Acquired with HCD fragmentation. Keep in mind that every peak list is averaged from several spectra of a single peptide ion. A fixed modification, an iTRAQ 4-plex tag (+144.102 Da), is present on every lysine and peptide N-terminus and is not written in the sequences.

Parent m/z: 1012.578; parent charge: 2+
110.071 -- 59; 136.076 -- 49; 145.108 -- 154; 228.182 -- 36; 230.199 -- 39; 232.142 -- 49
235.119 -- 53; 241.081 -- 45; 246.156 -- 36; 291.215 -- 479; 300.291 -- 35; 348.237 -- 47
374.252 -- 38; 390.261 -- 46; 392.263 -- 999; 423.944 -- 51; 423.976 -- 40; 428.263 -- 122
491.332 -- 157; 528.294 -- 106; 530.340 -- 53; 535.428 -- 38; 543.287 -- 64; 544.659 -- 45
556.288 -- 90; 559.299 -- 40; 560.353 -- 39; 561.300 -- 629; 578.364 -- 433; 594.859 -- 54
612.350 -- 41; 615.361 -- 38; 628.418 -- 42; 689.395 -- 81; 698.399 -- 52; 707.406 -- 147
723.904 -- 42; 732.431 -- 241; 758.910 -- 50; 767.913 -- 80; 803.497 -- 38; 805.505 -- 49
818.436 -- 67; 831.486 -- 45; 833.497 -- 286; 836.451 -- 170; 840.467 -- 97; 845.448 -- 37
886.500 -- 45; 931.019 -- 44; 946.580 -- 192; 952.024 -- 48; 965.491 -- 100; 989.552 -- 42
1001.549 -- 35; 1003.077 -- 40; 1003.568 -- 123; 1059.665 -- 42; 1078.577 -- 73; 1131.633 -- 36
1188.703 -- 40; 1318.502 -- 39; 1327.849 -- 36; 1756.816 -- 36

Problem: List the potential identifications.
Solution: SLTDKLLEEESVTK (99%)

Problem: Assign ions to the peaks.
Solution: 291.215 y1 +K; 392.263 y2 +T; 491.332 y3 +V; 578.364 y4 +S; 707.406 y5 +E; 836.451 y6 +E; 965.491 y7 +E; 1078.577 y8 +L; 732.431 y10++ +KL; 840.467 y12++ +TD; 232.142 b1 +S; 561.300 b4 +LTD; 833.497 b5 +K; 946.580 b6 +L; 1059.665 b7 +L; 530.340 b7++; 1188.703 b8 +E; 594.859 b8++; 723.904 b10++ +EE; 374.252 y2-H2O; 560.353 y4-H2O; 689.395 y5-H2O; 818.436 y6-H2O; 428.263 b3-H2O; 543.287 b4-H2O; 758.910 b11-NH3++; 805.505 a5; 1003.568 prec-H2O++; 628.418 KLLE internal; 145.108 whole tag

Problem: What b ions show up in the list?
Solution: b1, b4, b5, b6, b7, b8 and b10.

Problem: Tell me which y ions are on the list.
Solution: y1, y2, y3, y4, y5, y6, y7, y8, y10 and y12.